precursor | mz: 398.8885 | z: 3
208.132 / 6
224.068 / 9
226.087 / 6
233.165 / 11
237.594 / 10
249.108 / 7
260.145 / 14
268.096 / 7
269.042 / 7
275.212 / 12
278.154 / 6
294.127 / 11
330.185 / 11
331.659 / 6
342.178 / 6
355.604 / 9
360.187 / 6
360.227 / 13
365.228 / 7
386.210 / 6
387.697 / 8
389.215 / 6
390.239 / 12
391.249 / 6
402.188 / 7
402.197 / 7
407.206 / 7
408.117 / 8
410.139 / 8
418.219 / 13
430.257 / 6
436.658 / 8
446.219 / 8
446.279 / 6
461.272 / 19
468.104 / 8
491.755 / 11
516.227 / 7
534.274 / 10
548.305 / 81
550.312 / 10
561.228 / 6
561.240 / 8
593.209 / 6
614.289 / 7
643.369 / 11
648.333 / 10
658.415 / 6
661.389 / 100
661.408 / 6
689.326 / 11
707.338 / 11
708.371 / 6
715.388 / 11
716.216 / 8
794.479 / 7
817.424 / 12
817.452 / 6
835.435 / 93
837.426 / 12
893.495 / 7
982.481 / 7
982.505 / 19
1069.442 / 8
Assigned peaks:
  275.212 y2
  360.227 b3
  390.239 y3
  402.197 int(SADK)
  418.219 y7^2
  461.272 y4
  491.755 y8^2
  534.274 b4
  548.305 y5
  661.389 y6
  817.424 y7-H2O
  835.435 y7
  982.505 y8
Proposed sequence: VIFC[Propionamide]LSADKK [near certain, 99%]
PTMs: propionamide on C4; Calculated mass: 1193.6478 Da; Error: -3.5 ppm; Intensity explained: 50%; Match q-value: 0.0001

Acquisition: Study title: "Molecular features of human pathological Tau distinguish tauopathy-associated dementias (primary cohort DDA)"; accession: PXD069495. Biological source: Homo sapiens. Conditions of this sample: material: cerebral cortex; clinical group: Alzheimer disease; extract: sarkosyl-insoluble fraction. The peptides come from proteins digested with trypsin. Spectrometer: timsTOF Pro.